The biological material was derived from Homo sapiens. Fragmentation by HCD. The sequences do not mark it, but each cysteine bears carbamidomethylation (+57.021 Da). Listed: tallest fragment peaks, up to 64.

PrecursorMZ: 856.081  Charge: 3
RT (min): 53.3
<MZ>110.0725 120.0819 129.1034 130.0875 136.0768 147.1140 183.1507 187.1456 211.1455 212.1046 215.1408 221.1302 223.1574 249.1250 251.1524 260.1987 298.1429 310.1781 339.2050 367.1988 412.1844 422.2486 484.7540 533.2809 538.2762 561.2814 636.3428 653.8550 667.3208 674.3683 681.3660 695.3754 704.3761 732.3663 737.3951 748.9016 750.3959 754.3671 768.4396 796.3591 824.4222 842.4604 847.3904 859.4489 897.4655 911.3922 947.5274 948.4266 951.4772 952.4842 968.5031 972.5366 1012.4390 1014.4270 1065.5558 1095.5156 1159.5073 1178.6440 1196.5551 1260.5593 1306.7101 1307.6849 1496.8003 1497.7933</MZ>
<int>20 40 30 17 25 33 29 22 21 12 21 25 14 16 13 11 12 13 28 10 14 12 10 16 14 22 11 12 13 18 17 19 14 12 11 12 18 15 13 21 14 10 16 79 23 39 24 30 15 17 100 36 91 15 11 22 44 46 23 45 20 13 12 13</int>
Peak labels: 110.0725 -> imm H, 120.0819 -> imm F, 129.1034 -> y1-H2O, 130.0875 -> y1-NH3, 147.1140 -> y1, 183.1507 -> internal-PL-CO, 187.1456 -> a2, 211.1455 -> internal-PL, 215.1408 -> b2, 221.1302 -> internal-TF-CO, 223.1574 -> internal-IH-CO, 249.1250 -> internal-TF, 251.1524 -> internal-IH, 260.1987 -> y2, 339.2050 -> internal-PLQ, 484.7540 -> b9^2, 533.2809 -> b10^2, 538.2762 -> y4, 653.8550 -> b12^2, 667.3208 -> y5, 695.3754 -> b13-H2O^2, 704.3761 -> b13^2, 732.3663 -> y6-CH4SO, 750.3959 -> b7, 796.3591 -> y6, 847.3904 -> y7-CH4SO, 897.4655 -> b8, 911.3922 -> y7, 951.4772 -> b9-NH3, 952.4842 -> b9-NH3 13C, 968.5031 -> b9, 1012.4390 -> y8, 1065.5558 -> b10, 1095.5156 -> y9-CH4SO, 1159.5073 -> y9, 1178.6440 -> b11, 1196.5551 -> y10-CH4SO, 1260.5593 -> y10, 1306.7101 -> b12
Assignment: ITNNGIHFAPLQTFTDEEM(+15.99)MIK - about even or ITNNGIHFAPLQTFTDEEMM(+15.99)IK - about even
The site of the modification is ambiguous.
Protein's organism: Homo sapiens; Neutral mass: 2565.221 Da